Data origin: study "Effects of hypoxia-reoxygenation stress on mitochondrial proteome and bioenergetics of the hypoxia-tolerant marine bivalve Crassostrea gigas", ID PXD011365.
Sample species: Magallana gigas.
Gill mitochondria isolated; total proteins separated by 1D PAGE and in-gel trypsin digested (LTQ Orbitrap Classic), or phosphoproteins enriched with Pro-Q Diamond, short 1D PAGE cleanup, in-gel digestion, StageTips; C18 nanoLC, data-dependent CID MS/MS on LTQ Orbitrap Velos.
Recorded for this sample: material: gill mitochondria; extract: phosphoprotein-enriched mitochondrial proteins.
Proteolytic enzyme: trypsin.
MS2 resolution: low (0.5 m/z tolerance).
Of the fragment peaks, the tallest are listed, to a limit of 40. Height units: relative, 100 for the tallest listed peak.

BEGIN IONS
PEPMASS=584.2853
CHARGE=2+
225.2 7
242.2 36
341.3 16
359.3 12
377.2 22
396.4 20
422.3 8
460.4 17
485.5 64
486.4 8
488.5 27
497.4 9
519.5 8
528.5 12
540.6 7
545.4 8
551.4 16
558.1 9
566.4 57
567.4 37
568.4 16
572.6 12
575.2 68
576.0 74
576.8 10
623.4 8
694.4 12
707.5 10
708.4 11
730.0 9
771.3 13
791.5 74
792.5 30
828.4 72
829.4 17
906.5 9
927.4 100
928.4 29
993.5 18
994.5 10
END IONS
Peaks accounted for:
- 359.3: y3
- 460.4: y4
- 623.4: y5
- 694.4: y6
- 791.5: y7
- 396.4: y7^2+
- 906.5: y8
- 497.4: y9^2+
- 540.6: y10^2+
- 377.2: b4
- 545.4: b6
- 708.4: b7
- 341.3: y3-18
- 993.5: y9 or b10
- 575.2: p-18^2+
- 792.5: y7 isotope
Suggested sequence: SSSDPAYTAIR
Estimated probability: 0.99
Chemical formula: C49H78N14O19
Calculated monoisotopic mass: 1166.5568 Da
Mass error: -0.6 ppm
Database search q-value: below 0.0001
Measured neutral mass: 1166.556 Da
Order not shown by the fragments: A9-R11